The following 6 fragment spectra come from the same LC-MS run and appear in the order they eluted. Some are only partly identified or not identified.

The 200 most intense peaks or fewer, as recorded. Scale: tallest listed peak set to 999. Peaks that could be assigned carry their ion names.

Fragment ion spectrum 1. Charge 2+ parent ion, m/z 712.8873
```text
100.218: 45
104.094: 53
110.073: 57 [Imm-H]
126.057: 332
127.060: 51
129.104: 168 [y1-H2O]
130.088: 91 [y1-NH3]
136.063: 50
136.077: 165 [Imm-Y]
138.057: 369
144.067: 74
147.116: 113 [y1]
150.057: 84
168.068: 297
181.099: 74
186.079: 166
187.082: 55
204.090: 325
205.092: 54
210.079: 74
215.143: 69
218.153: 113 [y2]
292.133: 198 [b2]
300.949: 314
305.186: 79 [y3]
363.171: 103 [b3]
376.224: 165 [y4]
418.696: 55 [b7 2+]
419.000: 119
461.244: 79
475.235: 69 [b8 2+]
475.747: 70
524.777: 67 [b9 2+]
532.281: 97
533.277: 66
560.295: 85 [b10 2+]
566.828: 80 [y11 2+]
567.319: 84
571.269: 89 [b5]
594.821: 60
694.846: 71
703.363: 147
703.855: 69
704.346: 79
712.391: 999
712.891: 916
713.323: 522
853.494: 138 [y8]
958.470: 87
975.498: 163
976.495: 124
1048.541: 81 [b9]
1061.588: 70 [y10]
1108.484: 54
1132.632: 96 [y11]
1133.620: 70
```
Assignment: YQAAHHQLVASAK with an M+1 precursor, probability 0.99
Formula: C63H98N20O18
Bonds covered: 9 of 12
Neutral mass: 1423.760 Da (M+1 peak)

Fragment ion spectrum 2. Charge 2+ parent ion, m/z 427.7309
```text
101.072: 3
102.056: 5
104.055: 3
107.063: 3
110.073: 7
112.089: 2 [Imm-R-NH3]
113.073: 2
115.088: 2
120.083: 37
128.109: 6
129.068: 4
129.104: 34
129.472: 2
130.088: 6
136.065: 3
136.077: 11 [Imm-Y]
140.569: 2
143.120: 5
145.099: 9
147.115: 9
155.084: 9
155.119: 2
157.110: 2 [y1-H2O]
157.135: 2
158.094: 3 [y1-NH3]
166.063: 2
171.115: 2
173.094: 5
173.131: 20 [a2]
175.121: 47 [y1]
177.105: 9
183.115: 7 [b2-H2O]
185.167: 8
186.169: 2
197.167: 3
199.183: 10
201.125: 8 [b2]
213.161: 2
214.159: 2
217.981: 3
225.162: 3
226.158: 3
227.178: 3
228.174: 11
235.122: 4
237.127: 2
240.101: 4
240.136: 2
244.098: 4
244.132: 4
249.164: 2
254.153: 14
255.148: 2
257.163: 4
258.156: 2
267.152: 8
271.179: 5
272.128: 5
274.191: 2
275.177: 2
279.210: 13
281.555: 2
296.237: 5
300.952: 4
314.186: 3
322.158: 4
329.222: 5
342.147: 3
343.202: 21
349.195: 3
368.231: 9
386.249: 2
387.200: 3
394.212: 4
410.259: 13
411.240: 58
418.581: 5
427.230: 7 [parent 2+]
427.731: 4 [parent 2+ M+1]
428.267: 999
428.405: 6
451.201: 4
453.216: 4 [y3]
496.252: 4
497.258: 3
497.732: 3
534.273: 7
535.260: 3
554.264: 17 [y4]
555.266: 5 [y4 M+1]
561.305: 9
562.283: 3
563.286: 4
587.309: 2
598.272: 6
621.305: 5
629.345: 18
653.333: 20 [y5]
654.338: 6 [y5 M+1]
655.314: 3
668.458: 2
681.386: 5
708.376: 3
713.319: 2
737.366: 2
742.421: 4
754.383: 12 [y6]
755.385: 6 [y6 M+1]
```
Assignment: VTVTYDR with an M+1 precursor, probability 0.98
Formula: C37H60N10O13
Bonds covered: 5 of 6
Neutral mass: 853.447 Da (M+1 peak)

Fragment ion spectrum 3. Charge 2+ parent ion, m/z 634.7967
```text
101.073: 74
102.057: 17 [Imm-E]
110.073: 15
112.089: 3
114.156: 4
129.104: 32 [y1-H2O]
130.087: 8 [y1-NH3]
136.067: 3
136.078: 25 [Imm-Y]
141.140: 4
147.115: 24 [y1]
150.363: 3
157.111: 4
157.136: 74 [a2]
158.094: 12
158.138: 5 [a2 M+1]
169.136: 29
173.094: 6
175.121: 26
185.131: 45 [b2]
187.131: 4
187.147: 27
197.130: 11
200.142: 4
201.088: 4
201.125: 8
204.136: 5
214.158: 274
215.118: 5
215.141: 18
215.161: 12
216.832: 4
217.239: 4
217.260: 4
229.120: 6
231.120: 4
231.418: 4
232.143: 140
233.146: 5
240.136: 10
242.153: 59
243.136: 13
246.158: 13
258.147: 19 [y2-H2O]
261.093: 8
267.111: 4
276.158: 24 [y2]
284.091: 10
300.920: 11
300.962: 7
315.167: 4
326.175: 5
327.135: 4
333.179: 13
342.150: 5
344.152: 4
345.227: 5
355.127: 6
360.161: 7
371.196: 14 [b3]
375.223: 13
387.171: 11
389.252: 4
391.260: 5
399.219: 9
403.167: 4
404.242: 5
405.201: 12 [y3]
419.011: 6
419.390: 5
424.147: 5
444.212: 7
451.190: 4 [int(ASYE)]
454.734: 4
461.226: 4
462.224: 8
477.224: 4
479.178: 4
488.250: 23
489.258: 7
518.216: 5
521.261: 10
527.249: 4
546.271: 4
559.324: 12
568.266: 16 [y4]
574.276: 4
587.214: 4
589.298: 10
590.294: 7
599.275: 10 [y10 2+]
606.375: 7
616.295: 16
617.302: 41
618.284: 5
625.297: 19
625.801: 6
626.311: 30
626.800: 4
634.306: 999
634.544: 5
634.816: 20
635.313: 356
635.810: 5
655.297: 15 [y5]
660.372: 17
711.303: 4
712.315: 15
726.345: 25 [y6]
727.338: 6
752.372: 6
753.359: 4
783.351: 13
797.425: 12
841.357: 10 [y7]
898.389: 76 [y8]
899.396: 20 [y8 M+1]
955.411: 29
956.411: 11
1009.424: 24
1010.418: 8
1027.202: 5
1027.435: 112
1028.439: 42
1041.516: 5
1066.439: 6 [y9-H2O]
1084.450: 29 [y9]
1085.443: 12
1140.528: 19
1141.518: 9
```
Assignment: ALE(cam)GDASYEEK, probability 0.25 / ALEGDASYE(cam)EK, probability 0.15 / ALEGD(cam)ASYEEK, probability 0.15 / ALEGDASYEE(cam)K, probability 0.05
The site of the modification is ambiguous.
Neutral mass: 1267.579 Da

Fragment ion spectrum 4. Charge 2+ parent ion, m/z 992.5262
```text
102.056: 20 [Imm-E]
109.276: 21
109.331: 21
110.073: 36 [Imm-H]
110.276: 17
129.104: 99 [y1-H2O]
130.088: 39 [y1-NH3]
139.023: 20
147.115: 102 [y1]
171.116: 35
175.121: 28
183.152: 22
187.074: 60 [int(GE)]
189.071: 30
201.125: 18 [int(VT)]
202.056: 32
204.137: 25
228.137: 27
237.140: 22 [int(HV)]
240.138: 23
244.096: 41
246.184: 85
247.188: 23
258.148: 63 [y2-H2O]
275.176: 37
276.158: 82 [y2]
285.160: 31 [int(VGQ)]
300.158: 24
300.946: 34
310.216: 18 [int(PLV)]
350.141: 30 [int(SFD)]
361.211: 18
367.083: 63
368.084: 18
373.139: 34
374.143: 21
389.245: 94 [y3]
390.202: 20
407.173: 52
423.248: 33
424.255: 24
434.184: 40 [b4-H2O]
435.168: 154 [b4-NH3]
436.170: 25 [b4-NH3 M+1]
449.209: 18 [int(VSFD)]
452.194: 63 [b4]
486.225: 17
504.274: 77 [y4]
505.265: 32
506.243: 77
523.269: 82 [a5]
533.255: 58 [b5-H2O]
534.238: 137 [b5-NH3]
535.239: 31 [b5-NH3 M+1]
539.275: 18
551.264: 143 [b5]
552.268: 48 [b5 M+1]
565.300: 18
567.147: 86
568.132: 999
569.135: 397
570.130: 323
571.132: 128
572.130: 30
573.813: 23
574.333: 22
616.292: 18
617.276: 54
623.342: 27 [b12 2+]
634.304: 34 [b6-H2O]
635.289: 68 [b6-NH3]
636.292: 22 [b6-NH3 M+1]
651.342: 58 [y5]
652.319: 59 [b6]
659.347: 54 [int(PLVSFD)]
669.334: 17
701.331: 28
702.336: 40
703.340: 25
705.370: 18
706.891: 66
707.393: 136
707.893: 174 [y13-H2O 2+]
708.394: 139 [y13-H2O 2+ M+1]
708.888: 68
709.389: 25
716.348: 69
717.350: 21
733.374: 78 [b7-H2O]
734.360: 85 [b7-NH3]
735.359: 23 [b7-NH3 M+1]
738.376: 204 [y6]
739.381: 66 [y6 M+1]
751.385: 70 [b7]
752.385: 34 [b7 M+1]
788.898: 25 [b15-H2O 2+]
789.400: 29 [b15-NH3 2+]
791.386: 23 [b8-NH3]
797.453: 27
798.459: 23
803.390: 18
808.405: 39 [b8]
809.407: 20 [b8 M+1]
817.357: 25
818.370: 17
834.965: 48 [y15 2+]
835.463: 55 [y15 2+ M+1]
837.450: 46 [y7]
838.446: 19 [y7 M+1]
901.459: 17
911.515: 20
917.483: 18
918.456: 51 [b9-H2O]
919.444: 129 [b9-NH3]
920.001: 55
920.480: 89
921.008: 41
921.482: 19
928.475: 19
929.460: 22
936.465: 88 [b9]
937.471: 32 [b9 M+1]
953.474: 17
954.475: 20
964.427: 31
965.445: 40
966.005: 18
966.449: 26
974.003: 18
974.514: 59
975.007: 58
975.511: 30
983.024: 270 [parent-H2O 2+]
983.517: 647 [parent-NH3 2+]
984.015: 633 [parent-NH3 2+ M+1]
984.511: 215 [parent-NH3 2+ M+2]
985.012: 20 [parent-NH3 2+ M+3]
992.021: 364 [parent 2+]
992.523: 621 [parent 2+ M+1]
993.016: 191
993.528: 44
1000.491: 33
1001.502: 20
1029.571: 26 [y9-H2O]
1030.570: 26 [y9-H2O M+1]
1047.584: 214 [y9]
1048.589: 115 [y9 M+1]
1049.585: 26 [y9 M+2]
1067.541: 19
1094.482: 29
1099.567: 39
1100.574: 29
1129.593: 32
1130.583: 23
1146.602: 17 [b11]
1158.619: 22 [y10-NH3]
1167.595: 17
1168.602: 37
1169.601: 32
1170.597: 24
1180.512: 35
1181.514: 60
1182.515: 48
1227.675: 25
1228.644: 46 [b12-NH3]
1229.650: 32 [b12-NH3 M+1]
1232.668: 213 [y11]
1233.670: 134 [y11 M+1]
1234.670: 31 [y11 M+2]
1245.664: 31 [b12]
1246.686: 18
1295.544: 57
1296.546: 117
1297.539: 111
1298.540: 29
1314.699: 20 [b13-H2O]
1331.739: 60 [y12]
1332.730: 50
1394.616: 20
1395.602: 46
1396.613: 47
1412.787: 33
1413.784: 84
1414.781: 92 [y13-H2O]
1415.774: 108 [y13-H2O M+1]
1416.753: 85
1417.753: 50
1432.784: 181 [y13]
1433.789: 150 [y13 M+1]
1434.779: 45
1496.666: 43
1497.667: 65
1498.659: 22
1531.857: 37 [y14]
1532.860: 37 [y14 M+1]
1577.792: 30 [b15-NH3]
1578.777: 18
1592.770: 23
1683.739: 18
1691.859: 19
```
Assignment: QGEHVTVGQPLVSFDIEK with an M+1 precursor, probability 0.99
Formula: C88H139N23O29
Bonds covered: 14 of 17
Neutral mass: 1983.038 Da (M+1 peak)

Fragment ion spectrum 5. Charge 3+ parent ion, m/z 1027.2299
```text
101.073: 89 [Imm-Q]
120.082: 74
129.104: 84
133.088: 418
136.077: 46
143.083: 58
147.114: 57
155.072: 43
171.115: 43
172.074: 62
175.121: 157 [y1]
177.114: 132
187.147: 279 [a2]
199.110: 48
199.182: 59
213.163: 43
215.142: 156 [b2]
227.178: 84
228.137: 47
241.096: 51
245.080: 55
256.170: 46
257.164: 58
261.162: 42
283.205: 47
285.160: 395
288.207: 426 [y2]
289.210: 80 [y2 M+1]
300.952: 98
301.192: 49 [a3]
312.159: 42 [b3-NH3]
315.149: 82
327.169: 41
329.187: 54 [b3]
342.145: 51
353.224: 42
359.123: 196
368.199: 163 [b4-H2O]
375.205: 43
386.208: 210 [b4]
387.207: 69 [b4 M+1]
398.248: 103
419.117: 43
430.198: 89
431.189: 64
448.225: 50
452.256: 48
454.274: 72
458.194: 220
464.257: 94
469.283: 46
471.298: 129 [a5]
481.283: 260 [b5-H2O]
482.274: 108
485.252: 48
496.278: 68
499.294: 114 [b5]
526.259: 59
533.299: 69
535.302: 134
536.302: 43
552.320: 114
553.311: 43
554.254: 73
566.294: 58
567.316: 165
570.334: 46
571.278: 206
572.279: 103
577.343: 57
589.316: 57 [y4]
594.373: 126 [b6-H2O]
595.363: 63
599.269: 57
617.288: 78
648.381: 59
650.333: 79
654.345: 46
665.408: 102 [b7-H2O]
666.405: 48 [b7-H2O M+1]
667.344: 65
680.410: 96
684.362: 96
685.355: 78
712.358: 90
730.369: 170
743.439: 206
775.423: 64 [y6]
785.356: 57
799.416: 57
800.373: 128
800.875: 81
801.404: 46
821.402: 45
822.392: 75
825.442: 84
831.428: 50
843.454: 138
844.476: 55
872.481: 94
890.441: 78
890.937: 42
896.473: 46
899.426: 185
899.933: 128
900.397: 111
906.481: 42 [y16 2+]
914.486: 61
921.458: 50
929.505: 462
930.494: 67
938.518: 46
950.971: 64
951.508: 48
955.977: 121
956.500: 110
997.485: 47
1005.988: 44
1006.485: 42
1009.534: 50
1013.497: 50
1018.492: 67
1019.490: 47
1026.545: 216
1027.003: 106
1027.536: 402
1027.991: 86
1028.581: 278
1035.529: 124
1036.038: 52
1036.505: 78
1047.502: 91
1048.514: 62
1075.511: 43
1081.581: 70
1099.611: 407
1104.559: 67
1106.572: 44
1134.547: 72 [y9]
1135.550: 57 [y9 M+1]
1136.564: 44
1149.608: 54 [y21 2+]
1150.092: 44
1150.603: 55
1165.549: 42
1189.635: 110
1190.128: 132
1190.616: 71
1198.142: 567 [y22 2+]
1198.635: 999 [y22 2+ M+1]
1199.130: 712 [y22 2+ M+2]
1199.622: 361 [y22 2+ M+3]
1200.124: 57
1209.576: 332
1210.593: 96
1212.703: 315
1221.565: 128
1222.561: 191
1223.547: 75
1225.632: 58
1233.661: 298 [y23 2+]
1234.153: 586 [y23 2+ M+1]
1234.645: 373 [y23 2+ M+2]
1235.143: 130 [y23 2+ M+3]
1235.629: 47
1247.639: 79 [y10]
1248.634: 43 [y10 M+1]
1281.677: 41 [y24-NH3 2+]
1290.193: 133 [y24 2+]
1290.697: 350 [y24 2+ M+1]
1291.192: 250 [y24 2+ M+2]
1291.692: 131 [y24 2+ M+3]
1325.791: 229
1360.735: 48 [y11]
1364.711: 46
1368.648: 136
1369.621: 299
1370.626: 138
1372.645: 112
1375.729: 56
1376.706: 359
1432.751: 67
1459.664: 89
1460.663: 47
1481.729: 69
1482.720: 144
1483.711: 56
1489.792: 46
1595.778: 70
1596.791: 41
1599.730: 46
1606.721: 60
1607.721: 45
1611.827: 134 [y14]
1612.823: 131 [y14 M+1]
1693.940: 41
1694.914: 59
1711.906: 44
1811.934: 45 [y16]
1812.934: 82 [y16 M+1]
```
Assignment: TINGLLAPTQGTVTVGGHLLTEESVWDIR with an M+2 precursor, probability 0.90
Formula: C136H221N37O44
Bonds covered: 16 of 28
Neutral mass: 3078.668 Da (M+2 peak)

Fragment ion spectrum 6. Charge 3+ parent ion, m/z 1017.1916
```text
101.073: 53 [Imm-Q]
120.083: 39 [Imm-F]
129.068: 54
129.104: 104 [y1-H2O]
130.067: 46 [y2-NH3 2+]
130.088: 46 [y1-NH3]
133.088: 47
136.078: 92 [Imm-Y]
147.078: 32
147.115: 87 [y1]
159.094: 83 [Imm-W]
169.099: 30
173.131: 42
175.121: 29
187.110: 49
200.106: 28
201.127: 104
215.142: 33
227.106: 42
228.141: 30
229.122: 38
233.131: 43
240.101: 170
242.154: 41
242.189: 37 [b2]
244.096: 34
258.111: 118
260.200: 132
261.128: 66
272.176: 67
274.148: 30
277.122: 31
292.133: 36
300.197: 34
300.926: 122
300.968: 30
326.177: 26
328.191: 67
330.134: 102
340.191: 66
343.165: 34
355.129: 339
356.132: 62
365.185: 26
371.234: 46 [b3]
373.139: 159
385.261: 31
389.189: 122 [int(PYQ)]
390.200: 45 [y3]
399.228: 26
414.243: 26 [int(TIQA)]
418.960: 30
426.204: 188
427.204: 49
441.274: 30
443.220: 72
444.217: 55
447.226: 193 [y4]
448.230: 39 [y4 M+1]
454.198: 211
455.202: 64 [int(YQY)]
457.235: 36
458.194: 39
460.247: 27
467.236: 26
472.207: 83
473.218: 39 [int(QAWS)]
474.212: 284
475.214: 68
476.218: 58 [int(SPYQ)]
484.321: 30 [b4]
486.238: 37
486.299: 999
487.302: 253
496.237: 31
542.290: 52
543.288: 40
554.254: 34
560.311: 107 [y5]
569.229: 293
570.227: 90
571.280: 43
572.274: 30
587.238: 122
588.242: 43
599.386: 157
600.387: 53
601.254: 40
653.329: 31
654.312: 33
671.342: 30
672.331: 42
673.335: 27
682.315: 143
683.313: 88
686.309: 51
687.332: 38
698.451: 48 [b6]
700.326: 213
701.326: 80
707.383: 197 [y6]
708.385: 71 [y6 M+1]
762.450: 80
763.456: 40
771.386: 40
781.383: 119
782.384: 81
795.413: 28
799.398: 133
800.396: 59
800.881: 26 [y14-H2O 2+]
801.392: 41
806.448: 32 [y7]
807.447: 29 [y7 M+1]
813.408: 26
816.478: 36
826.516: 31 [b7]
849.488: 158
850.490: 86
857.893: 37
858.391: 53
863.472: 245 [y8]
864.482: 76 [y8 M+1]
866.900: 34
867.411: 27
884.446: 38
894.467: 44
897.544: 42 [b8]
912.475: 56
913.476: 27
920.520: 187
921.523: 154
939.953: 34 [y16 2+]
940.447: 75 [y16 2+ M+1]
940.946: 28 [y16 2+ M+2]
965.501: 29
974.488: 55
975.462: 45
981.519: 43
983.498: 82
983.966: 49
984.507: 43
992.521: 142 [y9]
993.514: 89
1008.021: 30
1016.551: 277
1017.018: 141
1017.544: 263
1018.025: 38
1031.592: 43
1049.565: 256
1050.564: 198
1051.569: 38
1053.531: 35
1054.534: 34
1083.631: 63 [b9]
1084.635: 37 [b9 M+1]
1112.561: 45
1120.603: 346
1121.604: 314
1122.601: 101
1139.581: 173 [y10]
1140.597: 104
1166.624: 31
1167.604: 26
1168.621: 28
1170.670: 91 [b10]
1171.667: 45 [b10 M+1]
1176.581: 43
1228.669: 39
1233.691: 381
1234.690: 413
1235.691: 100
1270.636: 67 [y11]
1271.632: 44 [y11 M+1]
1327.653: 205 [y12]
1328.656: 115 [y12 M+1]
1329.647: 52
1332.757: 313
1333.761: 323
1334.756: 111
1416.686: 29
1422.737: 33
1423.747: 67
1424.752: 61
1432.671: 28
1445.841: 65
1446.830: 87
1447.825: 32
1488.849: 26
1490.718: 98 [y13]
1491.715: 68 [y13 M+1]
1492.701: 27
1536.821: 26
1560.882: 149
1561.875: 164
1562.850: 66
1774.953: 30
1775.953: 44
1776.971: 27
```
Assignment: LKEITIQAWSPYQYGMFEGVFLGNEK with an M+1 precursor, probability 0.55 / LKEITIQAWSPYQ(deam)YGMFEGVFLGNEK, probability 0.45
The extra dalton could be deamidation or an isotope peak.
Neutral mass: 3048.553 Da (M+1 peak)

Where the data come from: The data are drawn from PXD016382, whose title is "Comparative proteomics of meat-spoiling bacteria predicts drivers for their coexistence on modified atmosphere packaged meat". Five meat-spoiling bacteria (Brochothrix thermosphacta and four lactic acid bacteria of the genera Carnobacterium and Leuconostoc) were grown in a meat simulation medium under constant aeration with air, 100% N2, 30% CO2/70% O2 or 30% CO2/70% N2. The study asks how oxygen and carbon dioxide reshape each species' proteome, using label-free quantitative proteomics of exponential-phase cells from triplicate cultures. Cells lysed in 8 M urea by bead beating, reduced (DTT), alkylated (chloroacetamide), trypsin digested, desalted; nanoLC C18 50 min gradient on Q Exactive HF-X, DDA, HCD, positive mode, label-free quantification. Enzyme used for proteolysis: trypsin. The mass spectrometer used was Q Exactive HF-X, with HCD as the fragmentation method.